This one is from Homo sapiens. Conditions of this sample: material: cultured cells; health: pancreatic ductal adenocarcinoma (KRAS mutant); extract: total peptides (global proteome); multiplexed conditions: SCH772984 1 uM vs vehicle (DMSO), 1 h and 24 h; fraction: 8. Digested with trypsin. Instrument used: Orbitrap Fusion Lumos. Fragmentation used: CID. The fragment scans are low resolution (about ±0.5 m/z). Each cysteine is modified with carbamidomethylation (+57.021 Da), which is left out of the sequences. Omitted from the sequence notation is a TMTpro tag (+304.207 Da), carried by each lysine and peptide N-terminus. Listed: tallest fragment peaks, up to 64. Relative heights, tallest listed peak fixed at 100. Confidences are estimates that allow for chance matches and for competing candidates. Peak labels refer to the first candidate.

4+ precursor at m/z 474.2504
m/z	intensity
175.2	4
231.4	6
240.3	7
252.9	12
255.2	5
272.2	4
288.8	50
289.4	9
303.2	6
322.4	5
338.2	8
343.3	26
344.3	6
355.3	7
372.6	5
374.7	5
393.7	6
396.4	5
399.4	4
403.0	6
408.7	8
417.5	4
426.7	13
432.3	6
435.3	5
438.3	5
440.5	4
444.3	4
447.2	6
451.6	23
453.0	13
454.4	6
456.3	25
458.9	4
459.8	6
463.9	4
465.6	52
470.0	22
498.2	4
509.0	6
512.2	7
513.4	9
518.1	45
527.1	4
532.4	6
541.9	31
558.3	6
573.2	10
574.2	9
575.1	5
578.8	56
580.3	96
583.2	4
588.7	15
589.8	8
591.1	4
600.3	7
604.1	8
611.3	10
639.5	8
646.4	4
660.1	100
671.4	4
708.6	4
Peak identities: 175.2 is y1 +R; 272.2 is y2 +P; 343.3 is y3 +A; 600.3 is y5 +QE; 671.4 is y6 +A; 513.4 is y9++ +PPC; 660.1 is y11++ +HR; 288.8 is b2++ +RD; 518.1 is b10+++; 541.9 is b11+++ +A; 470.0 is precursor-H2O++++
Hits:
1. RDHRPPCAQEAPR: 0.99
PTMs: only the fixed ones | Formula: C72[13C]7H129N27[15N]2O23S | Monoisotopic mass: 1892.9712 Da | Share of listed intensity explained: 35% | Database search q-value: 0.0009 | Order taken from the database: R1-D2, H3-R4, P5-C7, Q9-E10